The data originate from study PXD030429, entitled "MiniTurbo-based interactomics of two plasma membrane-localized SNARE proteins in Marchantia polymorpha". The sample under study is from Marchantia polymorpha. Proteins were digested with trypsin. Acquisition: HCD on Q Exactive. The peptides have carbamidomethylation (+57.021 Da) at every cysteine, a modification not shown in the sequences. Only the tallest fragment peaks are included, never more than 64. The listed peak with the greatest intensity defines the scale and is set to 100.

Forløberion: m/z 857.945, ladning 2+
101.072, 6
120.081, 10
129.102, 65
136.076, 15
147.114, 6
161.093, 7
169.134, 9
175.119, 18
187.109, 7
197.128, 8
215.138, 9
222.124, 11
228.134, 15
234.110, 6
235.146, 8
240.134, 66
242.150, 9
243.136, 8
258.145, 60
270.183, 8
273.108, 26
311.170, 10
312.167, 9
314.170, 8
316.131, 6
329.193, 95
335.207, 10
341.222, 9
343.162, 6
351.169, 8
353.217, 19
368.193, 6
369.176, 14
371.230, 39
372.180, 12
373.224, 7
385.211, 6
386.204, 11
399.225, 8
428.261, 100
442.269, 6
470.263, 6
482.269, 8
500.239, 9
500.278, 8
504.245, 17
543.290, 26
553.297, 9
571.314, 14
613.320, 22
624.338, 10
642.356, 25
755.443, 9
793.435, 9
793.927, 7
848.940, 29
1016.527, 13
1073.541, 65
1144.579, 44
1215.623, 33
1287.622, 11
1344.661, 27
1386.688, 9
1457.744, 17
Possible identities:
- EKLEAAGCTLVDVPGR (99%)
Mods: only the fixed ones; Molecular formula: C72H123N21O25S; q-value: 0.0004; Residues the ladder does not order: C8-T9, P14-G15
Marked peaks: int. VP-CO (169.134), y1 (175.119), int. VP (197.128), int. TL (215.138), b2-H2O (240.134), int. LE (243.136), b2 (258.145), y3-NH3 (312.167), int. LEA (314.170), y3 (329.193), b3-H2O (353.217), int. DVPG (369.176), b3 (371.230), int. LEAA (385.211), y4 (428.261), int. KLEA (442.269), b4-H2O (482.269), b4 (500.278), y5 (543.290), b5-H2O (553.297), b5 (571.314), b6-H2O (624.338), b6 (642.356), y7 (755.443), y15++ (793.435), parent-H2O++ (848.940), y9 (1016.527), b10 (1073.541), y11 (1144.579), y12 (1215.623), b12 (1287.622), y13 (1344.661), b13 (1386.688), y14 (1457.744)